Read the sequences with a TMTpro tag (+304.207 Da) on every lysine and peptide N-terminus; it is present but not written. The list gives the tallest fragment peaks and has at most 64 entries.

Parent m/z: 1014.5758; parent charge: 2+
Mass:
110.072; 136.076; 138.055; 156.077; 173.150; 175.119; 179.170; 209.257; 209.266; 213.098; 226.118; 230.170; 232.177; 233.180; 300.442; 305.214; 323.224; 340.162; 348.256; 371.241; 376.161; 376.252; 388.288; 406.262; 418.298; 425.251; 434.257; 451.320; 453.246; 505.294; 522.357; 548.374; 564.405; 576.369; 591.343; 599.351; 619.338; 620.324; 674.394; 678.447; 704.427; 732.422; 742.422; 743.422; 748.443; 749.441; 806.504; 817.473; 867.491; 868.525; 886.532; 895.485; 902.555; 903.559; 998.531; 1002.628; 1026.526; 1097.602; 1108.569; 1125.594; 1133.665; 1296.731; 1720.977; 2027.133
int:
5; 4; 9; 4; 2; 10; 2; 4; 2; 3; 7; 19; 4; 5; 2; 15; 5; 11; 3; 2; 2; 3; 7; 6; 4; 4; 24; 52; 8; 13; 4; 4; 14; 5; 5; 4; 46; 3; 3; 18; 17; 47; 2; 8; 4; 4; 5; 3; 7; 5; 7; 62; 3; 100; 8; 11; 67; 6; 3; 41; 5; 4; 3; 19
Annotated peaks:
903.559	y5
1026.526	b6
895.485	b5
451.320	y1
732.422	b4
619.338	b3
1125.594	b7
434.257	b1
678.447	y3
704.427	a4
305.214	tag ion
564.405	y2
505.294	b2
340.162	internal-PQN
1002.628	y6
998.531	a6
453.246	internal-PQNI
226.118	internal-PQ
886.532	y5-NH3
867.491	a5
406.262	a1
1097.602	a7
591.343	a3
806.504	y4
1133.665	y7
136.076	immonium Y
1296.731	y8
1108.569	b7-NH3
Peptide candidates:
1. EANIYMVPQNIK (secure, 99%)
Precursor error: -0.0 ppm
Backbone bonds with an ion: 11 of 11
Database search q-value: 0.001
Protein match: Dysferlin (DYSF, O75923)
Residues: 1315-1326
Precursor neutral mass: 2027.137 Da

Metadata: The origin of the sample is Homo sapiens. Proteolysis: trypsin. The mass spectrometer used for acquisition was Q Exactive HF-X. Processing: isotope clusters collapsed and converted to charge 1; other peaks left as measured.